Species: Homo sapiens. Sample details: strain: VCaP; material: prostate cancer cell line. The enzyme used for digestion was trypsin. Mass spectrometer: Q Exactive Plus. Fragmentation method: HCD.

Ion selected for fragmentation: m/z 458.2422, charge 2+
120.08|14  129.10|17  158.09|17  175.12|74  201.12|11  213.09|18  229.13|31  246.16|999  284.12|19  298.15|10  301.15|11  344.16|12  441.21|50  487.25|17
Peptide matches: {"LDISPQDK": "possible, 60%"}
Observed mass: 914.470 Da
Ions assigned: {"487.25": "y4", "129.10": "y1-H2O", "201.12": "a2"}